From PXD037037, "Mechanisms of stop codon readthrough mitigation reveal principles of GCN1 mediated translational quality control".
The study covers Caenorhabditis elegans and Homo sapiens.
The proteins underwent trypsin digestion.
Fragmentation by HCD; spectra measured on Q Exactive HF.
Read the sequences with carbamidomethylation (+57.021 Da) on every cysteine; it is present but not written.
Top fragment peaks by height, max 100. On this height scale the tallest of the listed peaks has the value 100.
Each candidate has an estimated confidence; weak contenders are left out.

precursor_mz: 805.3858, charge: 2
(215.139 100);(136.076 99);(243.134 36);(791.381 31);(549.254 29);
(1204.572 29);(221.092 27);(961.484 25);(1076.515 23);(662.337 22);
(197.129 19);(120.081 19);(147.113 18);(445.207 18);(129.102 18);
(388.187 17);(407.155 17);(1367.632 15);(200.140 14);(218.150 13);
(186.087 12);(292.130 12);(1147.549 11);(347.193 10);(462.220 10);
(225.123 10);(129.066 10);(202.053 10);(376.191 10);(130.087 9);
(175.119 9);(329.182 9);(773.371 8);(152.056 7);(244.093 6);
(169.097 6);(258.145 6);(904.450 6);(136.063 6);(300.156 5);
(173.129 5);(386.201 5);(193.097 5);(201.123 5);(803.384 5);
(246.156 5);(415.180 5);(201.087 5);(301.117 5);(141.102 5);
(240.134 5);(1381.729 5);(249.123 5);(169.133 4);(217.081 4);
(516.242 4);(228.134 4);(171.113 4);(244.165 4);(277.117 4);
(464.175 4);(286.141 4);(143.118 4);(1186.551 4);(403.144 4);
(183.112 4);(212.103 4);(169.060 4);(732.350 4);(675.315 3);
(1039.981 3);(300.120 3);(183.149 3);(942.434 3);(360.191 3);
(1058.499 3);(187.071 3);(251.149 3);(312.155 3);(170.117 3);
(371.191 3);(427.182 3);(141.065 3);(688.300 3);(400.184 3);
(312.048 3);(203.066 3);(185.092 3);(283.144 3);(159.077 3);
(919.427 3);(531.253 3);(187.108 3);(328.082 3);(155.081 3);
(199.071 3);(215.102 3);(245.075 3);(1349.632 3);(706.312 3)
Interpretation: EIYGADGIELSDEAK (99%)
Modified residues: none | Bonds covered: 13 of 14 | Protein match: formate--tetrahydrofolate ligase (CELE_K07E3.4, Q21284) | Position in protein: 537-551 | Protein's organism: Caenorhabditis elegans | Observed mass: 1608.757 Da | Order not fixed by the main ion series: E1-I2
Peaks accounted for:
215.139,a2+
136.076,imm. Y
243.134,b2+
791.381,y7+
549.254,y5+
1204.572,y12+
221.092,internal YG
961.484,y9+
1076.515,y10+
662.337,y6+
147.113,y1+
445.207,b4-H2O+
129.102,y1-H2O+
388.187,b3-H2O+
407.155,internal YGAD
1367.632,y13+
200.140,y2-H2O+
218.150,y2+
292.130,internal YGA
1147.549,y11+
347.193,y3+
462.220,y4+
225.123,b2-H2O+
129.066,internal GA
130.087,y1-NH3+
329.182,y3-H2O+
773.371,y7-H2O+
244.093,internal GAD
300.156,internal GIE
193.097,internal YG-CO
201.123,y2-NH3+
415.180,internal DGIE
201.087,internal EA
301.117,internal GADG
217.081,internal DE-CO
516.242,b5-H2O+
171.113,internal GI
286.141,internal DGI
143.118,internal GI-CO
1186.551,y12-H2O+
403.144,internal SDEA
732.350,y14-NH3++
675.315,y13-H2O++
1058.499,y10-H2O+
187.071,internal AD
688.300,b7-H2O+
203.066,internal SD
159.077,internal AD-CO
245.075,internal DE
1349.632,y13-H2O+
706.312,b7+